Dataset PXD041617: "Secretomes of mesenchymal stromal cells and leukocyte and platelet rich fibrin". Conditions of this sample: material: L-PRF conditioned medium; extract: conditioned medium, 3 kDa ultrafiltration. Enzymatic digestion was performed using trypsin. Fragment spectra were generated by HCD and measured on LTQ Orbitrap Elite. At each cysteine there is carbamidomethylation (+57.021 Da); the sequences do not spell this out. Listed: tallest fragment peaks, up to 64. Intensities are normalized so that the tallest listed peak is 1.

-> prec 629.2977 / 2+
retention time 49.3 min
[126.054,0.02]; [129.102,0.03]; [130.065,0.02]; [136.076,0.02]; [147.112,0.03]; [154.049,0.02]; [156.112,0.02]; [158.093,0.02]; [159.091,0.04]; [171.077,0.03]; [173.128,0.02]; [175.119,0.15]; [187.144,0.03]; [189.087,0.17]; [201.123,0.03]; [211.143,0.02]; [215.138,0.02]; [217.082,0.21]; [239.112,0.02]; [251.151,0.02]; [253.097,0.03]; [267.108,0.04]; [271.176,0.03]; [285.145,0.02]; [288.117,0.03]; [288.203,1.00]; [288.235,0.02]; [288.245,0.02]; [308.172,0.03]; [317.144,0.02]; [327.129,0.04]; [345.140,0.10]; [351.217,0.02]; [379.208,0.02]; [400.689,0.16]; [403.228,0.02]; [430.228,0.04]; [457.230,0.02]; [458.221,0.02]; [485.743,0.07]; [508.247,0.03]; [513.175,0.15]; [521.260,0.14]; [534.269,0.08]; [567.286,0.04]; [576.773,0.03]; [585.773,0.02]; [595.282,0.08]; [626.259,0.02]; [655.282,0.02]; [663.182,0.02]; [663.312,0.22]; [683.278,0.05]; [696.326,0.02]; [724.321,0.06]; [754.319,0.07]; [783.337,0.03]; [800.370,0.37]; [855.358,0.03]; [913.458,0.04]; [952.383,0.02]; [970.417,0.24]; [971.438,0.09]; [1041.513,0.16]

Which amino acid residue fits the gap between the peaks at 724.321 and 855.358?
Difference 131.037, in line with methionine (M) (residue mass 131.040).

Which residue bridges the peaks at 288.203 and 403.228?
They sit 115.025 apart, and that matches aspartate (D) (residue mass 115.027).

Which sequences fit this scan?
SEAGLHEMDIR
How sure: 0.99

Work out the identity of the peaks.
288.20	y2
800.37	y6
663.31	y5
217.08	b2
189.09	a2
1041.51	y9
400.69	y6^2+
513.18	internal-HEMD
175.12	y1
521.26	y9^2+
345.14	b4
595.28	b6
534.27	y4
485.74	y8^2+
724.32	b7
430.23	a5
567.29	a6
913.46	y7
267.11	internal-HE
327.13	b4-H2O
271.18	y2-NH3
576.77	y10-H2O^2+
288.12	b3
855.36	b8
783.34	y6-NH3
308.17	internal-GLH
457.23	y7^2+
952.38	b9-H2O
379.21	internal-AGLH
251.15	internal-LH
403.23	y3
239.11	internal-HE-CO
317.14	a4
696.33	a7
158.09	y1-NH3
458.22	b5

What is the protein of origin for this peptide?
Filamin-A (FLNA, P21333), residues 1835 to 1845.